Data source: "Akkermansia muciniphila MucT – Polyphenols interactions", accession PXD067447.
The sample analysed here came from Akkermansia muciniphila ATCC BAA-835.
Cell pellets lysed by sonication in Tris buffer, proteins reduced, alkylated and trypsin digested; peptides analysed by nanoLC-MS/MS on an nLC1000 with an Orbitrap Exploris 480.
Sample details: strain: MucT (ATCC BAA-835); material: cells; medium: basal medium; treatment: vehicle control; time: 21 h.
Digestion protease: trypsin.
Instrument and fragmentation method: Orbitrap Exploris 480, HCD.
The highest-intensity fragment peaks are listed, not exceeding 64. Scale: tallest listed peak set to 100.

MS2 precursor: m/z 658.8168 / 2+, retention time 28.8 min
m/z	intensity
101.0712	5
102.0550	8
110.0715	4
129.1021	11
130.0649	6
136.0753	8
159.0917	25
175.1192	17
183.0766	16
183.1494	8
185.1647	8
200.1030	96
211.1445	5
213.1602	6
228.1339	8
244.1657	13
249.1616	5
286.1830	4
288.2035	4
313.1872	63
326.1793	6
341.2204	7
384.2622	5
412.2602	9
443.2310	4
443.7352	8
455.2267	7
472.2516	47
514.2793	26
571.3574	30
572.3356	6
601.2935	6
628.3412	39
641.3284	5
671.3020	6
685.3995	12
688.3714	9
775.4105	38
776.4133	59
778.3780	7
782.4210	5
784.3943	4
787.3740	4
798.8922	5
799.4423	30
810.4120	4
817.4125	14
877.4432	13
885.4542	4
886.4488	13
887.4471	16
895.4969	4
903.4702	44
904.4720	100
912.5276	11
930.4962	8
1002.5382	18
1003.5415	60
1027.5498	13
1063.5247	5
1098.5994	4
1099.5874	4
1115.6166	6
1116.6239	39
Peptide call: CGEPLEMEALPK
Posterior probability: 0.90
Other contenders: none found
Modifications: none | Theoretical neutral mass: 1315.6152 Da | Share of listed intensity explained: 9% | Bonds covered: 5 of 11 | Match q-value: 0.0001 | Protein: Methylmalonyl-CoA mutase (Amuc_1984, B2UNS9) | Residues: 523-534 | Order not fixed by the main ion series: C1-E3, M7-L10, P11-K12
What each peak is: 102.0550 imm(E) | 129.1021 y1-H2O | 244.1657 y2 | 514.2793 y9^2 | 688.3714 y6 | 817.4125 y7 | 930.4962 y8 | 1027.5498 y9
Likely also present: AQLVQFGVPAER [z=2] - 175.1192 y1 | 200.1030 b2 | 313.1872 b3 | 472.2516 y4 | 628.3412 y6 | 775.4105 y7 | 903.4702 y8 | 1002.5382 y9 | 1115.6166 y10